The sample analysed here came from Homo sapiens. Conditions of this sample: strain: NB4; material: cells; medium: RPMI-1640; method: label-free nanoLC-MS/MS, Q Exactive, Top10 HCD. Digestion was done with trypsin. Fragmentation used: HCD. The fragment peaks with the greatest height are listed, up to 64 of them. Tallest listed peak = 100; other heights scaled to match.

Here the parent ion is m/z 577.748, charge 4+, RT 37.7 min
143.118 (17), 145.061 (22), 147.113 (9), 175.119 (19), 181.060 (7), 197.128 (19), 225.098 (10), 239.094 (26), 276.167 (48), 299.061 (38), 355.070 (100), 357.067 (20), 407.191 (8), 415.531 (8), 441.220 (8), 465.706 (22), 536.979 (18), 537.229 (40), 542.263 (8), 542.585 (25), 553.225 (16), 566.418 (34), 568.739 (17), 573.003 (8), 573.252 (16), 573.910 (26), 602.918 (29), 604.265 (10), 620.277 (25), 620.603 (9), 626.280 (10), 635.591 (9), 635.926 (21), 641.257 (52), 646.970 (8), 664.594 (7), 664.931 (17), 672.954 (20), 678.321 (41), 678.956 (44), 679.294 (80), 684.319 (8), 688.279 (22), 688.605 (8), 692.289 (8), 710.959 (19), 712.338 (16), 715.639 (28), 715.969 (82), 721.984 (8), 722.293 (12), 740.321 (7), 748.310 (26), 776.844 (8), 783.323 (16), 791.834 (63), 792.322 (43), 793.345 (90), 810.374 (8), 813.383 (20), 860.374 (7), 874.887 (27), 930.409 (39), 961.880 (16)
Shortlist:
1. GSQIDSHSSNSNYHDSWETR via the M+1 peak (confidence 90%)
Chemical formula: C94H135N31O38
Observed mass: 2306.963 Da (M+1 peak)
Stretches of unproven order: G1-S2, S9-S11, N12-Y13, S16-E18
What each peak is:
145.061  b2
175.119  y1
276.167  y2
465.706  y7 2+
573.003  p-H2O 4+
573.252  p-H2O 4+ iso1
573.910  y14 3+
602.918  y15 3+
604.265  y9 2+
641.257  y16 3+
678.321  y5
678.956  y17 3+
679.294  y17 3+ iso1
748.310  y12 2+
783.323  y13-NH3 2+
791.834  y13 2+
793.345  y6
930.409  y7